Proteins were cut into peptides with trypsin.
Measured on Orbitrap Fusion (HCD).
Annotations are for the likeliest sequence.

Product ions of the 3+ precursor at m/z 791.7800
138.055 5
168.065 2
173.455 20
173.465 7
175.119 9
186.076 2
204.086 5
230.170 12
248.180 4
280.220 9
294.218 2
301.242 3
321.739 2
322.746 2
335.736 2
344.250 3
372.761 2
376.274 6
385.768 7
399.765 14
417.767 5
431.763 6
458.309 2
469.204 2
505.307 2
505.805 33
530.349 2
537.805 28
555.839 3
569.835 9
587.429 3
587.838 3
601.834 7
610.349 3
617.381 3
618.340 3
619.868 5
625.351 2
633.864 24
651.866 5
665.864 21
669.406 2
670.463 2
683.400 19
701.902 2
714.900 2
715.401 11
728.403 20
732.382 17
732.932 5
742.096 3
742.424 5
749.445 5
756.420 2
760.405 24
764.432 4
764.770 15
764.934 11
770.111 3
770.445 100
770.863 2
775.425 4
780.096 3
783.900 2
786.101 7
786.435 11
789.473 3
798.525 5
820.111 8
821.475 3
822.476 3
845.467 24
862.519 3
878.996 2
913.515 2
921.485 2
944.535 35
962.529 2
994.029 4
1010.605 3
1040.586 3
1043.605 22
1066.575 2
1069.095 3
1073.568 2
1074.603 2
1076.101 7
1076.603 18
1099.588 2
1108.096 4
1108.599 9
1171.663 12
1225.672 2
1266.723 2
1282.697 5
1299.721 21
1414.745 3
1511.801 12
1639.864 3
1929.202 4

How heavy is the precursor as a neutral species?
In daltons, 2372.318, from (m/z − 1.00728) × 3.

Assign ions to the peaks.
175.119 → y1
458.309 → y4
618.340 → y5
732.382 → y6
845.467 → y7
944.535 → y8
1043.605 → y9
1171.663 → y10
1299.721 → y11
1414.745 → y12
1511.801 → y13
1639.864 → y14
587.429 → b1
294.218 → b1^2
862.519 → b3
431.763 → b3^2
1074.603 → b5
537.805 → b5^2
601.834 → b6^2
665.864 → b7^2
715.401 → b8^2
764.934 → b9^2
821.475 → b10^2
994.029 → b13^2
1282.697 → y11-NH3
670.463 → b2-CH4SO
798.525 → b3-CH4SO
1010.605 → b5-CH4SO
1266.723 → b7-CH4SO
756.420 → b9-NH3^2
770.445 → parent-CH4SO^3
786.101 → parent-NH3^3
469.204 → int(QPDQ)
230.170 → whole tag
786.435 → parent-NH3^3 iso1

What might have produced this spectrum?
(tmt)-K(tmt)M(ox)QPDQQVVINC(cam)AIVR (0.99)

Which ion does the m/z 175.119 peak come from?
The signal at m/z 175.119 is annotated y1: the last residue (R), charge 1+.

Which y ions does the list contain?
y1, y4, y5, y6, y7, y8, y9, y10, y11, y12, y13 and y14.

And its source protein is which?
Vasodilator-stimulated phosphoprotein (VASP, P50552), residues 53 to 68.